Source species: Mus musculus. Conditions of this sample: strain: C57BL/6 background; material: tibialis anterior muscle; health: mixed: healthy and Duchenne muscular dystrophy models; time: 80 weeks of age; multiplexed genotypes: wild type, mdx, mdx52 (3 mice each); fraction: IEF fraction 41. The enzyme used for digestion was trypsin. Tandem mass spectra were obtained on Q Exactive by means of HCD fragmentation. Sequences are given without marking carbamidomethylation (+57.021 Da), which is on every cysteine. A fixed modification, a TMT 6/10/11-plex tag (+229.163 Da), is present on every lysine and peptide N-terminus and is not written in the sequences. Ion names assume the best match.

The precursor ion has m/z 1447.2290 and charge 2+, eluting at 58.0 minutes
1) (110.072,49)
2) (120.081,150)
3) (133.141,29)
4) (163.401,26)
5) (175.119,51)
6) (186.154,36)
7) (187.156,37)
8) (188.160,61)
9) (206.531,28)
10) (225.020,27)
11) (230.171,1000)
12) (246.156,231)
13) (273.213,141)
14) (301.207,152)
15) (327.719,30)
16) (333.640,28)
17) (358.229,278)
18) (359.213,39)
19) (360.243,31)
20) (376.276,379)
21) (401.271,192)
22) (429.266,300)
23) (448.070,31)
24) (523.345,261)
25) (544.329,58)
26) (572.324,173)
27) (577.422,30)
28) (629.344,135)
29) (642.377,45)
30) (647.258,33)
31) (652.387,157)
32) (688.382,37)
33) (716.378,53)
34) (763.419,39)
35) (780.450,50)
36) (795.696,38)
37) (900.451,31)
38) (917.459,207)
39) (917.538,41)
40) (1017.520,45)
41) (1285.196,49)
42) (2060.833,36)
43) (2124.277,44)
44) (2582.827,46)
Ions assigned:
- immonium F, 120.081
- cleaved tag, 230.171
- a1, 273.213
- b1, 301.207
- b2, 358.229
- y1, 376.276
- a3, 401.271
- b3, 429.266
- y2, 523.345
- a4, 544.329
- b4, 572.324
- b5, 629.344
- y3, 652.387
- a6, 688.382
- b6, 716.378
- y4-NH3, 763.419
- y4, 780.450
- b8, 917.459
Call: AGAE(me)GSSNVFSMFDQTQIQEFK
How sure: 90%
Modifications: methylation on E4
Elemental formula: C122[13C]8H199N29[15N]2O41S
Share of listed intensity explained: 76%
Cleavages seen: 11 of 21
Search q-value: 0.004
Source protein: Myosin regulatory light chain 11 (Myl11, P97457)
Protein's organism: Mus musculus
Precursor neutral mass: 2892.443 Da
Order taken from the database: S7-N8, V9-I18